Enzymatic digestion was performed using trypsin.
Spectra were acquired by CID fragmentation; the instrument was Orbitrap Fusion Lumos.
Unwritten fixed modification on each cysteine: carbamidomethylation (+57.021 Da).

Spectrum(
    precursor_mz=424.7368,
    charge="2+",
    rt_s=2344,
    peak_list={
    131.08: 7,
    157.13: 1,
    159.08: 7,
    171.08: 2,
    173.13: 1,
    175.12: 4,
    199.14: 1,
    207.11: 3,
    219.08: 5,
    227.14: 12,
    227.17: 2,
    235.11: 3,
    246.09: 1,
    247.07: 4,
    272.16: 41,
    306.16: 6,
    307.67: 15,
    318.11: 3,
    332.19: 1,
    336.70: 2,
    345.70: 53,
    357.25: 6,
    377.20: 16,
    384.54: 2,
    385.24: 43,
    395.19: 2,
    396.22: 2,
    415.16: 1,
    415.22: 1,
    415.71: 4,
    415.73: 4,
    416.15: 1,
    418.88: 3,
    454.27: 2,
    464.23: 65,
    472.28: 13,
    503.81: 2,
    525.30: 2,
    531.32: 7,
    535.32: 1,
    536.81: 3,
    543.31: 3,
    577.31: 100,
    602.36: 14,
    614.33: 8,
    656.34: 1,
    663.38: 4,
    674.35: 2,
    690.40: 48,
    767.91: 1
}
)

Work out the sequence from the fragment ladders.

The neutral mass calculated from the precursor m/z 424.7368 and charge 2+ is 847.459 Da.

From the C-terminus, the y series, with water plus one proton (19.018) as its origin:
y1 175.12: +156.10 = R
y2 306.16: +131.04 = M
y3 377.20: +71.04 = A
y4 464.23: +87.03 = S
y5 577.31: +113.08 = L/I
y6 690.40: +113.09 = L/I
The gap from the last y ion to the whole peptide (MH+) is 158.07, which corresponds to a gap, perhaps A + S, or G + T

Reading from the N-terminal end, the b series starts at a proton (1.007):
b2 159.08: +158.07 = a gap, perhaps A + S, or G + T
b3 272.16: +113.08 = L/I
b4 385.24: +113.08 = L/I
b5 472.28: +87.04 = S
b6 543.31: +71.03 = A
b7 674.35: +131.04 = M
Gap between the last b ion and the whole peptide (MH+, less water): 156.11 = R

What the steps support is <158.07>LLSAMR; they leave the rest open. L is written for L/I.

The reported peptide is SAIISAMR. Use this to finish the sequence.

- SA: calculated 158.069, observed 158.07
Whole peptide: calculated 847.459 Da, measured 847.459.

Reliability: 99%
Peaks accounted for: a_2 at 131.08, b_2 at 159.08, y_1 at 175.12, internal-II at 227.17, b_3 at 272.16, y_2 at 306.16, y_6-H2O^2 at 336.70, y_6^2 at 345.70, a_4 at 357.25, y_3 at 377.20, b_4 at 385.24, prec-H2O^2 at 415.73, b_5-H2O at 454.27, y_4 at 464.23, b_5 at 472.28, b_6-H2O at 525.30, b_6 at 543.31, y_5 at 577.31, b_7-H2O at 656.34, b_7 at 674.35, y_6 at 690.40